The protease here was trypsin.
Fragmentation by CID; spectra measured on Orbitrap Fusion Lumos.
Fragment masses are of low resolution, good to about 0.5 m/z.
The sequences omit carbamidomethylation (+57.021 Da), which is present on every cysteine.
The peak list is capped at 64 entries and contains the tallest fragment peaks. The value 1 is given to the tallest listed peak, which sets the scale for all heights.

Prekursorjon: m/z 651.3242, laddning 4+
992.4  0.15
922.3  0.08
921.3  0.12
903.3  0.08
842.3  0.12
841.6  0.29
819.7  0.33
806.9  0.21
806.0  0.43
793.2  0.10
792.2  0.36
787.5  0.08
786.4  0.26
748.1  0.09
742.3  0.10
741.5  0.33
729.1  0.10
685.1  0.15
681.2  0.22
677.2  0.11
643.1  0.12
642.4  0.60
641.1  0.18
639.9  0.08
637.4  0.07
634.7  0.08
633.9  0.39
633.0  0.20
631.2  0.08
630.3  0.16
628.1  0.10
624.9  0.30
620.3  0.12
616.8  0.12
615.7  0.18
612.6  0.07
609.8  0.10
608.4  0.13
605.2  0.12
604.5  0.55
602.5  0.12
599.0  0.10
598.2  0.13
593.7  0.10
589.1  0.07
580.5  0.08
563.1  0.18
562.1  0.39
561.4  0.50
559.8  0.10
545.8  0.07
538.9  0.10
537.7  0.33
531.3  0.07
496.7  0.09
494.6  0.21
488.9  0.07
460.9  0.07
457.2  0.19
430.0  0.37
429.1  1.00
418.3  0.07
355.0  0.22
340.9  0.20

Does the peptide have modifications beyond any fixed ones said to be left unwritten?
No modifications to list.

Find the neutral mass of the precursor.
In daltons, 2601.268, from (m/z − 1.00728) × 4.

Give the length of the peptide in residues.
It contains 24 residues.

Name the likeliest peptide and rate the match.
KPLHQLFTQFAGLEAEDDGSGDVK (very strong, 99%)

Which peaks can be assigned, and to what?
604.5 b16(3+) or b5 | 561.4 b15(3+) or y11(2+) | 806.0 b14(2+) | 792.2 y8 | 537.7 b14(3+) | 741.5 b13(2+) | 819.7 y16(2+) or b23(3+) | 841.6 b15(2+) | 685.1 b12(2+) | 992.4 y10 | 921.3 y9 | 677.2 y7 | 793.2 y8 isotope | 496.7 y10(2+) | 903.3 y9-18 | 922.3 y9 isotope | 418.3 y4

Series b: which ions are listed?
b12, b13, b14 and b15.

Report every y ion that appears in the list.
y4, y7, y8, y9 and y10.